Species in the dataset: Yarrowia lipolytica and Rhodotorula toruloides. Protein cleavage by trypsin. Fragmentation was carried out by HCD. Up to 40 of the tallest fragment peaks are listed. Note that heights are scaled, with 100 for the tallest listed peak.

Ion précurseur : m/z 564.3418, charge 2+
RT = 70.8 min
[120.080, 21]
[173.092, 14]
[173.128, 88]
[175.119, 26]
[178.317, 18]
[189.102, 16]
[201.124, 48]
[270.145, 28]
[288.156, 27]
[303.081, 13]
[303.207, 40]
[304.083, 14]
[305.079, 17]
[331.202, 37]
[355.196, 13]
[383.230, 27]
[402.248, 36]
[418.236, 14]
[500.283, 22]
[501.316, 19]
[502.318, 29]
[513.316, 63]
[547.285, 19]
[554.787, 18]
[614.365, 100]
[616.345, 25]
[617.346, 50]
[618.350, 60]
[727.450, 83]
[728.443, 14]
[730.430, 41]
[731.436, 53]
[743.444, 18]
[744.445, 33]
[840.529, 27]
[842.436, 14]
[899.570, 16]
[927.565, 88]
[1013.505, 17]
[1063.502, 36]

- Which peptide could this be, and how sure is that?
  SLSLLTPLQR
How sure: firm, 99%

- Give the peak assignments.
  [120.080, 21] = unknown
[173.092, 14] = unknown
[173.128, 88] = a_2
[175.119, 26] = y_1
[178.317, 18] = unknown
[189.102, 16] = unknown
[201.124, 48] = b_2
[270.145, 28] = b_3-H2O
[288.156, 27] = b_3
[303.081, 13] = unknown
[303.207, 40] = unknown
[304.083, 14] = unknown
[305.079, 17] = unknown
[331.202, 37] = unknown
[355.196, 13] = unknown
[383.230, 27] = b_4-H2O
[402.248, 36] = unknown
[418.236, 14] = unknown
[500.283, 22] = unknown
[501.316, 19] = unknown
[502.318, 29] = unknown
[513.316, 63] = y_4
[547.285, 19] = unknown
[554.787, 18] = unknown
[614.365, 100] = y_5
[616.345, 25] = unknown
[617.346, 50] = unknown
[618.350, 60] = unknown
[727.450, 83] = y_6
[728.443, 14] = unknown
[730.430, 41] = unknown
[731.436, 53] = unknown
[743.444, 18] = unknown
[744.445, 33] = unknown
[840.529, 27] = y_7
[842.436, 14] = unknown
[899.570, 16] = unknown
[927.565, 88] = y_8
[1013.505, 17] = unknown
[1063.502, 36] = unknown